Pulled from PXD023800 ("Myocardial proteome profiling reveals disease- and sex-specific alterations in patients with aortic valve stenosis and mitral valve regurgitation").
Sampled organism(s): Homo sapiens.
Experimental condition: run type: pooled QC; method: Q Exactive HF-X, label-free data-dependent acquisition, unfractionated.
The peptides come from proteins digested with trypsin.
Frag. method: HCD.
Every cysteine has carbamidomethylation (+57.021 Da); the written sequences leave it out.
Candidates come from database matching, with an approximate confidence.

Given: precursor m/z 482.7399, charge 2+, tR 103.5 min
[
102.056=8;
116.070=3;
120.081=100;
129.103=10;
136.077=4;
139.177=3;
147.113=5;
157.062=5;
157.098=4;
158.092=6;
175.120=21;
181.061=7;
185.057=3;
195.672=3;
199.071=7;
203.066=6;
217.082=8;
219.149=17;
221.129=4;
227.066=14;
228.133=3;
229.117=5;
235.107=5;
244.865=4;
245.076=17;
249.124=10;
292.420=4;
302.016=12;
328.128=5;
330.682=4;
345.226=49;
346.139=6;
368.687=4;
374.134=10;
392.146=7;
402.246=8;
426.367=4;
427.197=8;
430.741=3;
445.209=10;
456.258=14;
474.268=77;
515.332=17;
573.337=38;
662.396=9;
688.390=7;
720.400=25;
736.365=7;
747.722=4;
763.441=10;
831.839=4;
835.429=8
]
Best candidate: EDFVEGLR, very high
PTMs: none; Chemical formula: C42H65N11O15; Theoretical neutral mass: 963.4662 Da; Precursor mass error: -0.9 ppm; Share of listed intensity explained: 64%; Bonds covered: 6 of 7; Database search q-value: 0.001; Observed mass: 963.465 Da; Stretches of unproven order: G6-L7
Fragment ions:
[
102.056=8 "a1";
116.070=3 "unknown";
120.081=100 "imm. F";
129.103=10 "unknown";
136.077=4 "unknown";
139.177=3 "unknown";
147.113=5 "unknown";
157.062=5 "unknown";
157.098=4 "unknown";
158.092=6 "y1-NH3";
175.120=21 "y1";
181.061=7 "unknown";
185.057=3 "unknown";
195.672=3 "unknown";
199.071=7 "unknown";
203.066=6 "unknown";
217.082=8 "a2";
219.149=17 "unknown";
221.129=4 "unknown";
227.066=14 "b2-H2O";
228.133=3 "unknown";
229.117=5 "int. VE";
235.107=5 "unknown";
244.865=4 "unknown";
245.076=17 "b2";
249.124=10 "unknown";
292.420=4 "unknown";
302.016=12 "unknown";
328.128=5 "unknown";
330.682=4 "unknown";
345.226=49 "y3";
346.139=6 "unknown";
368.687=4 "unknown";
374.134=10 "b3-H2O";
392.146=7 "b3";
402.246=8 "unknown";
426.367=4 "unknown";
427.197=8 "unknown";
430.741=3 "unknown";
445.209=10 "unknown";
456.258=14 "y4-H2O";
474.268=77 "y4";
515.332=17 "unknown";
573.337=38 "y5";
662.396=9 "unknown";
688.390=7 "unknown";
720.400=25 "y6";
736.365=7 "unknown";
747.722=4 "unknown";
763.441=10 "unknown";
831.839=4 "unknown";
835.429=8 "y7"
]